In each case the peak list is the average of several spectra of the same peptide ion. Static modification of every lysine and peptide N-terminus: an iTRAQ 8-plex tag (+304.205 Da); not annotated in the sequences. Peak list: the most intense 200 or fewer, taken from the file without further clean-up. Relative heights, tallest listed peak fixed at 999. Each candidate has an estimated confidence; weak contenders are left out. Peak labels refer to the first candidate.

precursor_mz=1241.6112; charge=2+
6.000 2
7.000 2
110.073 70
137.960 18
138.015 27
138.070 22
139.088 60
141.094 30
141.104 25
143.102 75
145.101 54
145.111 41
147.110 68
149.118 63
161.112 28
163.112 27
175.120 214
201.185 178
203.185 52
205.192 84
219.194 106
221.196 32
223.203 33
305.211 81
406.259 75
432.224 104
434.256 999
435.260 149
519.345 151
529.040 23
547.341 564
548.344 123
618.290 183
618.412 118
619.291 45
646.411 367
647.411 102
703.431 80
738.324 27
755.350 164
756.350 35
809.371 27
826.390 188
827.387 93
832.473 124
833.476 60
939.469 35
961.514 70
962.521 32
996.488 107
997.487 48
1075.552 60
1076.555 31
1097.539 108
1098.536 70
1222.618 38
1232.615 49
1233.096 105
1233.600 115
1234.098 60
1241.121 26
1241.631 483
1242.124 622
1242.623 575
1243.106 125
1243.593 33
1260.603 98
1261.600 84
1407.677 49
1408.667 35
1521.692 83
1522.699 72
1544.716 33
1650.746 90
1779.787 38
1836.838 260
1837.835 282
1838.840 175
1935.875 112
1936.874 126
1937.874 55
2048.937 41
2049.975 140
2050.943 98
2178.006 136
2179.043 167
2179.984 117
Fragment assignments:
mz,ion
175.120,y1 +R
432.224,y3 +QE
618.290,y5 +GE
755.350,y6 +H
826.390,y7 +A
939.469,y8 +I
996.488,y9 +G
1097.539,y10 +T
1260.603,y11 +Y
1407.677,y12 +F
1521.692,y13 +N
1650.746,y14 +E
1779.787,y15 +E
1836.838,y16 +G
1935.875,y17 +V
2048.937,y18 +L
434.256,b1 +E
547.341,b2 +L
646.411,b3 +V
703.431,b4 +G
832.473,b5 +E
961.514,b6 +E
1075.552,b7 +N
1222.618,b8 +F
2050.943,b16
2179.043,b17 +Q
738.324,y6-NH3
809.371,y7-NH3
406.259,a1
519.345,a2
618.412,a3
1232.615,precursor-H2O(2+)
1233.096,precursor-NH3(2+)
110.073,H immonium
305.211,intact tag
435.260,b1 isotope
548.344,b2 isotope
619.291,y5 isotope
647.411,b3 isotope
756.350,y6 isotope
827.387,y7 isotope
833.476,b5 isotope
962.521,b6 isotope
997.487,y9 isotope
1076.555,b7 isotope
1098.536,y10 isotope
1233.600,precursor-NH3(2+) isotope
1234.098,precursor-NH3(2+) 2nd isotope
1261.600,y11 isotope
1408.667,y12 isotope
1522.699,y13 isotope
1837.835,y16 isotope
1838.840,y16 2nd isotope
1936.874,y17 isotope
1937.874,y17 2nd isotope
Likeliest peptide: ELVGEENFYTGIAHGEQER
Estimated probability: 99%
Modified residues: only the fixed ones
Protein match: NADH-quinone oxidoreductase subunit G (nuoG, P33602)
Organism: Escherichia coli
Order not fixed by the main ion series: G15-E16

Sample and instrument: Species: Escherichia coli. The peptide ions were fragmented by HCD.